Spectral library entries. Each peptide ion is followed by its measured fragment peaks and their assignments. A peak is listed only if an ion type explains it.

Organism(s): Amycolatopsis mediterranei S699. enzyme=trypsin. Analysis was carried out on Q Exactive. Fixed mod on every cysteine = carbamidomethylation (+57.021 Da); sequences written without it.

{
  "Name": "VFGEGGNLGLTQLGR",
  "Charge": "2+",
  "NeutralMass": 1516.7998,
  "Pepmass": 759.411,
  "ions": {"120.0807": [56, "imm(F)"], "219.1486": [58, "a2+"], "232.1410": [16, "y2+"], "247.1427": [35, "b2+"], "345.2244": [16, "y3+"], "574.3297": [21, "y5+"], "744.4333": [100, "y7+"], "750.9076": [78, "precursor-NH3++"], "857.5155": [16, "y8+"], "1028.5751": [12, "y10+"], "1085.6196": [62, "y11+"], "1271.6508": [81, "y13+"]}
}
Probability correct: 0.99

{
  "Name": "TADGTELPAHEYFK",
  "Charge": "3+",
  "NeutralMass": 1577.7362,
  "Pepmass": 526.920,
  "ions": {"110.0714": [9, "imm(H)"], "120.0809": [17, "imm(F)"], "129.1022": [13, "y1-H2O+"], "130.0863": [7, "y1-NH3+"], "136.0758": [14, "imm(Y)"], "141.0659": [9, "int. GT-H2O"], "145.0970": [100, "a2+"], "147.1127": [14, "y1+"], "159.0764": [5, "int. GT"], "173.0919": [36, "b2+"], "187.0714": [5, "int. AD"], "213.0869": [5, "int. TE-H2O"], "231.0969": [7, "int. TE"], "256.0921": [17, "int. DGT-H2O"], "270.1080": [12, "b3-H2O+"], "274.1020": [10, "int. DGT"], "288.1174": [10, "b3+"], "294.1802": [5, "y2+"], "403.1457": [11, "int. DGTE"], "435.1973": [9, "int. PAHE"], "446.2208": [12, "y7++"], "457.2456": [5, "y3+"], "586.2827": [10, "y4+"], "598.2584": [11, "int. PAHEY"], "705.3393": [4, "y5-H2O+"], "723.3455": [11, "y5+"], "745.3290": [12, "int. PAHEYF"], "794.3840": [8, "y6+"], "873.4217": [4, "y7-H2O+"], "891.4349": [81, "y7+"], "1004.5223": [12, "y8+"], "1133.5593": [5, "y9+"]}
}
Probability correct: 0.99